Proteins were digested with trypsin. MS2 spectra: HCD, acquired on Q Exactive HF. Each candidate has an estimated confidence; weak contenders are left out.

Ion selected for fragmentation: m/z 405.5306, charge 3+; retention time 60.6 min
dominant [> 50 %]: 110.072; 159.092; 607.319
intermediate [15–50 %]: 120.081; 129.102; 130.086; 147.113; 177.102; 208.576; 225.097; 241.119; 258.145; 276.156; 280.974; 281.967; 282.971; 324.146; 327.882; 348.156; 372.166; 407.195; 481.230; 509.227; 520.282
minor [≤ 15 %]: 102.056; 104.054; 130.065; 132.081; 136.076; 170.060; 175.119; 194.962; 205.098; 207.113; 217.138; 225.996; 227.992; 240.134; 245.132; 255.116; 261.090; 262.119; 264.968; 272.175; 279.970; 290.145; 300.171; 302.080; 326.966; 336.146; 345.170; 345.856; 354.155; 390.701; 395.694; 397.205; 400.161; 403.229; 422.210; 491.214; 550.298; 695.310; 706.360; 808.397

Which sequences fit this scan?
HSFHWLMEK (confidence 99%)

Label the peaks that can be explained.
147.113  y1
276.156  y2
407.195  y3
520.282  y4
706.360  y5
422.210  y6^2
225.097  b2
372.166  b3
509.227  b4
255.116  b4^2
695.310  b5
348.156  b5^2
808.397  b6
129.102  y1-18
130.086  y1-17
258.145  y2-18
345.170  y5-17^2
354.155  b3-18
491.214  b4-18
395.694  b6-18^2
481.230  a4
217.138  LM-28 internal
245.132  LM internal
261.090  ME internal
272.175  WL-28 internal
300.171  WL internal
324.146  HW internal
102.056  imm(E)
104.054  imm(M)
110.072  imm(H)
120.081  imm(F)
159.092  imm(W)

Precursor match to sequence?
Compared with the calculated m/z (405.5307), the error amounts to -0.2 ppm.

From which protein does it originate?
Acetyl-CoA carboxylase 2 (ACC2, F4I1L3), residues 1342 to 1350; the same sequence is also encoded elsewhere (other genes: 4).

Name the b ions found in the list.
b2, b3, b4, b5 and b6.

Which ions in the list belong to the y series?
y1, y2, y3, y4, y5 and y6.